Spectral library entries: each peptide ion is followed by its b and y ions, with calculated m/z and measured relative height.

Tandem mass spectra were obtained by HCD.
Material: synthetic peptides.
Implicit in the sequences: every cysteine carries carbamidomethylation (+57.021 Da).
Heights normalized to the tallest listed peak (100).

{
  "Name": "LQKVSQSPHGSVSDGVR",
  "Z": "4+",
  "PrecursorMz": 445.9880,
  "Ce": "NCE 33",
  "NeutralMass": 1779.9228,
  "m_z": [137.597, 166.108, 175.119, 223.622, 242.150, 267.138, 274.187, 331.209, 335.854, 354.861, 360.188, 370.245, 383.872, 446.236, 457.228, 469.313, 503.277, 505.754, 513.934, 531.788, 533.268, 536.278, 549.270, 556.345, 575.304, 613.300, 624.838, 632.336, 656.816, 668.354, 684.404, 706.350, 719.368, 771.436, 776.390, 913.449, 1010.501, 1097.533],
  "RelativeIntensity": [1, 1, 26, 1, 19, 2, 7, 100, 4, 4, 1, 3, 6, 53, 19, 8, 3, 9, 2, 5, 43, 2, 6, 1, 12, 1, 2, 8, 16, 1, 1, 9, 8, 2, 25, 6, 6, 2],
  "ann": ["y2²⁺", "y3²⁺", "y1", "y4²⁺", "b2", "y5²⁺", "y2", "y3", "b9³⁺", "b10³⁺", "y7²⁺", "b3", "b11³⁺", "y4", "y9²⁺", "b4", "b9²⁺", "y10²⁺", "y15³⁺", "b10²⁺", "y5", "b16³⁺", "y11²⁺", "b5", "b11²⁺", "y12²⁺", "b12²⁺", "y6", "y13²⁺", "b13²⁺", "b6", "y14²⁺", "y7", "b7", "y8", "y9", "y10", "y11"]
}

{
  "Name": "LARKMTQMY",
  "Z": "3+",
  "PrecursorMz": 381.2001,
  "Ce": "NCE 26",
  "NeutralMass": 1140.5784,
  "m_z": [182.081, 185.128, 300.686, 313.122, 341.230, 351.210, 415.239, 469.325, 479.236, 480.760, 514.754, 600.365, 701.413, 829.471],
  "RelativeIntensity": [100, 5, 1, 5, 4, 4, 30, 2, 1, 29, 5, 4, 3, 4],
  "ann": ["y1", "b2", "b5²⁺", "y2", "b3", "b6²⁺", "b7²⁺", "b4", "y7²⁺", "b8²⁺", "y8²⁺", "b5", "b6", "b7"]
}

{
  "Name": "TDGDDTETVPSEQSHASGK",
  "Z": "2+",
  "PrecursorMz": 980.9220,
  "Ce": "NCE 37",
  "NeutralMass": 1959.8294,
  "m_z": [217.082, 274.103, 291.166, 362.203, 389.130, 499.262, 504.157, 586.294, 714.353, 843.396, 930.428, 1027.480, 1126.549, 1227.596],
  "RelativeIntensity": [18, 5, 18, 12, 12, 21, 13, 18, 7, 7, 9, 100, 11, 8],
  "ann": ["b2", "b3", "y3", "y4", "b4", "y5", "b5", "y6", "y7", "y8", "y9", "y10", "y11", "y12"]
}

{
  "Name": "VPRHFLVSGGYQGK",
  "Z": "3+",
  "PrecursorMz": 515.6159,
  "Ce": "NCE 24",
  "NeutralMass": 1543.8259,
  "m_z": [147.113, 204.134, 245.648, 319.182, 332.193, 348.669, 375.724, 398.203, 425.258, 468.774, 490.288, 495.256, 497.285, 525.796, 528.280, 552.278, 607.327, 609.299, 637.357, 671.357, 674.860, 696.331, 699.867, 723.386, 750.441, 795.400, 849.509, 908.484],
  "RelativeIntensity": [3, 4, 1, 31, 3, 10, 82, 7, 60, 21, 17, 2, 5, 3, 1, 8, 1, 36, 21, 5, 3, 100, 1, 15, 24, 51, 6, 6],
  "ann": ["y1", "y2", "b4²⁺", "b5²⁺", "y3", "y7²⁺", "b6²⁺", "y8²⁺", "b7²⁺", "b8²⁺", "b4", "y4", "b9²⁺", "b10²⁺", "y10²⁺", "y5", "b11²⁺", "y6", "b5", "b12²⁺", "y12²⁺", "y7", "b13²⁺", "y13²⁺", "b6", "y8", "b7", "y9"]
}

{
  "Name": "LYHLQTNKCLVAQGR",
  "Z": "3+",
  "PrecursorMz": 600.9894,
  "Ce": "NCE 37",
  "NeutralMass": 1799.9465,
  "m_z": [175.119, 232.140, 360.199, 414.214, 431.236, 527.298, 530.305, 637.835, 643.389, 655.356, 694.377, 762.907, 803.419, 931.514, 1045.557, 1146.605],
  "RelativeIntensity": [31, 17, 7, 70, 88, 17, 100, 6, 75, 8, 6, 17, 88, 15, 27, 9],
  "ann": ["y1", "y2", "y3", "b3", "y4", "b4", "y5", "y11²⁺", "y6", "b5", "y12²⁺", "y13²⁺", "y7", "y8", "y9", "y10"]
}

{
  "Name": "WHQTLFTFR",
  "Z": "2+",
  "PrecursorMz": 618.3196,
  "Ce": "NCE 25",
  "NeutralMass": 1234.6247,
  "m_z": [175.119, 322.187, 324.146, 423.235, 452.204, 525.280, 553.252, 570.303, 666.336, 683.388, 784.435, 813.404, 912.494, 1049.553],
  "RelativeIntensity": [3, 1, 75, 3, 17, 71, 2, 8, 2, 7, 30, 2, 100, 4],
  "ann": ["y1", "y2", "b2", "y3", "b3", "y8²⁺", "b4", "y4", "b5", "y5", "y6", "b6", "y7", "y8"]
}

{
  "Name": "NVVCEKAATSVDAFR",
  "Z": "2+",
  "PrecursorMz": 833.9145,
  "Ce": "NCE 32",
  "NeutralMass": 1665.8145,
  "m_z": [175.119, 214.119, 313.187, 393.224, 473.218, 508.251, 533.288, 602.260, 677.825, 694.352, 727.359, 795.400, 801.392, 866.437, 872.429, 937.474, 1065.569, 1194.611, 1354.642, 1453.710],
  "RelativeIntensity": [17, 100, 49, 42, 10, 6, 14, 10, 44, 19, 53, 31, 14, 67, 7, 91, 50, 29, 63, 23],
  "ann": ["y1", "b2", "b3", "y3", "b4", "y4", "y10²⁺", "b5", "y12²⁺", "y6", "y13²⁺", "y7", "b7", "y8", "b8", "y9", "y10", "y11", "y12", "y13"]
}

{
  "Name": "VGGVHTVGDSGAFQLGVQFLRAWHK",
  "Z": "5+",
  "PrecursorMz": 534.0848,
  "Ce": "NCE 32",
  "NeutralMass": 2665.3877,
  "m_z": [147.113, 157.097, 284.172, 411.709, 450.246, 483.736, 519.254, 541.288, 543.304, 551.294, 592.838, 621.349, 650.362, 677.891, 697.389, 741.920, 810.473, 815.454, 822.410, 957.542, 966.464, 1037.501, 1085.600, 1184.569],
  "RelativeIntensity": [17, 9, 16, 4, 5, 19, 18, 6, 13, 4, 10, 100, 5, 82, 7, 20, 5, 5, 7, 11, 30, 38, 5, 5],
  "ann": ["y1", "b2", "y2", "b9²⁺", "b5", "b11²⁺", "b12²⁺", "y4", "y8²⁺", "b6", "y9²⁺", "y10²⁺", "b7", "y11²⁺", "y5", "y12²⁺", "y6", "y13²⁺", "b9", "y7", "b11", "b12", "y8", "b13"]
}

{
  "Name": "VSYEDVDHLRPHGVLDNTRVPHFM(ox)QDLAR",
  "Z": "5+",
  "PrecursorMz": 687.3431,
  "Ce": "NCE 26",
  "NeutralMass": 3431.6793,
  "m_z": [175.119, 187.108, 350.171, 359.240, 375.184, 448.718, 474.267, 479.214, 534.272, 565.774, 594.241, 602.326, 607.794, 643.332, 662.339, 708.025, 735.366, 740.376, 749.361, 792.410, 800.904, 846.426, 858.418, 875.791, 914.133, 916.950, 947.156, 985.498, 1028.512],
  "RelativeIntensity": [19, 100, 8, 27, 4, 39, 6, 13, 34, 4, 13, 20, 9, 14, 12, 5, 15, 40, 10, 17, 15, 23, 10, 14, 16, 16, 7, 10, 12],
  "ann": ["y1", "b2", "b3", "y3", "y6²⁺", "y7²⁺", "y4", "b4", "y13³⁺", "y9²⁺", "b5", "y5", "b10²⁺", "y16³⁺", "y17³⁺", "y18³⁺", "b19³⁺", "y19³⁺", "y6", "y20³⁺", "y13²⁺", "b22³⁺", "y14²⁺", "y22³⁺", "y23³⁺", "b16²⁺", "y24³⁺", "y25³⁺", "y26³⁺"]
}

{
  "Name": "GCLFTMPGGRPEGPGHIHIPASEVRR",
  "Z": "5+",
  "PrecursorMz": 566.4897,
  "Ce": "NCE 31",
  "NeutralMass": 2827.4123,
  "m_z": [175.119, 215.648, 218.059, 280.169, 331.143, 355.537, 359.204, 393.232, 407.730, 430.288, 438.918, 464.272, 478.212, 490.276, 509.283, 532.802, 552.297, 579.260, 584.648, 587.778, 589.344, 646.363, 655.689, 672.329, 674.696, 686.384, 707.047, 750.727, 763.421, 784.410, 814.453, 833.433, 876.469, 927.537, 1064.596],
  "RelativeIntensity": [5, 3, 33, 1, 11, 1, 1, 1, 6, 1, 1, 3, 1, 1, 3, 10, 1, 1, 1, 1, 4, 1, 2, 1, 6, 1, 100, 16, 2, 19, 11, 3, 1, 1, 1],
  "ann": ["y1", "y3²⁺", "b2", "y4²⁺", "b3", "y9³⁺", "y6²⁺", "y10³⁺", "y7²⁺", "y3", "y11³⁺", "y8²⁺", "b4", "y13³⁺", "y14³⁺", "y9²⁺", "y15³⁺", "b5", "y16³⁺", "b11²⁺", "y10²⁺", "y5", "y18³⁺", "b19³⁺", "y19³⁺", "y12²⁺", "y20³⁺", "y21³⁺", "y14²⁺", "y22³⁺", "y7", "y23³⁺", "y16²⁺", "y8", "y9"]
}

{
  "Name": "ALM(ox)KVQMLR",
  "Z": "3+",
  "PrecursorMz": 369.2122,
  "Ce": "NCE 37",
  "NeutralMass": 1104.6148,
  "m_z": [175.119, 185.128, 210.125, 288.203, 332.164, 387.736, 419.243, 461.254, 547.302, 646.370, 774.465],
  "RelativeIntensity": [72, 10, 1, 19, 2, 8, 33, 3, 84, 100, 30],
  "ann": ["y1", "b2", "y3²⁺", "y2", "b3", "y6²⁺", "y3", "y7²⁺", "y4", "y5", "y6"]
}

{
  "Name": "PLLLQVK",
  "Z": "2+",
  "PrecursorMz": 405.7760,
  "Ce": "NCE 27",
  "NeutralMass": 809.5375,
  "m_z": [147.113, 211.144, 244.166, 246.181, 324.228, 374.240, 437.312, 487.324, 565.371, 600.408, 664.439, 713.492],
  "RelativeIntensity": [10, 37, 1, 10, 10, 9, 3, 26, 7, 100, 1, 61],
  "ann": ["y1", "b2", "y4²⁺", "y2", "b3", "y3", "b4", "y4", "b5", "y5", "b6", "y6"]
}

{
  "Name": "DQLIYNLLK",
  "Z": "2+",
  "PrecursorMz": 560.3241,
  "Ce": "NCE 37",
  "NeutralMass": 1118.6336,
  "m_z": [147.113, 244.093, 260.197, 357.177, 373.281, 487.324, 650.387, 763.471, 876.555],
  "RelativeIntensity": [12, 100, 19, 17, 12, 11, 31, 16, 10],
  "ann": ["y1", "b2", "y2", "b3", "y3", "y4", "y5", "y6", "y7"]
}